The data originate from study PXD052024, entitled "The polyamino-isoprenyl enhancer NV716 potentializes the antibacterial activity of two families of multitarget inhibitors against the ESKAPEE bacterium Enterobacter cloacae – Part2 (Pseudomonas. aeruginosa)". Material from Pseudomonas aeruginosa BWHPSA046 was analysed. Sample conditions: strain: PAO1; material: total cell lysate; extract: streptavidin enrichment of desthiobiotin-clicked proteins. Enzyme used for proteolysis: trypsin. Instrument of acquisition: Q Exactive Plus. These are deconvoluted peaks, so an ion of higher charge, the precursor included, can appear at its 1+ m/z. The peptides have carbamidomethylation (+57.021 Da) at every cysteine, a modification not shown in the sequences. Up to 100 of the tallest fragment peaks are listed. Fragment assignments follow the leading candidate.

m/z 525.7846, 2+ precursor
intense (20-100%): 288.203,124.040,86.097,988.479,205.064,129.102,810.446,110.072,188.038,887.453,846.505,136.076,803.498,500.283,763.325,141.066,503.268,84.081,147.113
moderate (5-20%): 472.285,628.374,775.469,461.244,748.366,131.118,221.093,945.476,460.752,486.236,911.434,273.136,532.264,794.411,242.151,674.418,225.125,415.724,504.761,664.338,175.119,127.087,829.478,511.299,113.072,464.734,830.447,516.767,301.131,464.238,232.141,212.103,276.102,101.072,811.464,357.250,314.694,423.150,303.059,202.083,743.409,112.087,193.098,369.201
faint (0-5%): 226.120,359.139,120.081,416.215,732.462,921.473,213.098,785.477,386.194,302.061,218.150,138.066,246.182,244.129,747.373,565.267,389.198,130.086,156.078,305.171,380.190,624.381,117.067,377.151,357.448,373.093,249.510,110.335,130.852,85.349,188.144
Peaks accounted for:
| m/z | ion |
|---|---|
| 147.113 | y1 +K |
| 218.150 | y2 +A |
| 674.418 | y6 |
| 775.469 | y7 +T |
| 846.505 | y8 +A |
| 205.064 | b2 +GM[Oxidation] |
| 276.102 | b3 +A |
| 377.151 | b4 +T |
| 129.102 | y1-H2O |
| 130.086 | y1-NH3 |
| 829.478 | y8-NH3 |
| 141.066 | b2-CH4SO |
| 212.103 | b3-CH4SO |
| 359.139 | b4-H2O |
| 84.081 | immonium K-NH3 |
| 86.097 | immonium L/I |
Call: GM[Oxidation]ATTIK[Carbamyl]AAK
Posterior probability: 90%
Other contenders: none found
Elemental formula: C43H79N13O15S
Monoisotopic mass: 1049.5539 Da
Precursor error: +0.7 ppm
Explained intensity: 24%
Source protein: DNA-directed RNA polymerase subunit beta' (rpoC, Q9HWC9)
Protein's organism: Pseudomonas aeruginosa
Observed mass: 1049.555 Da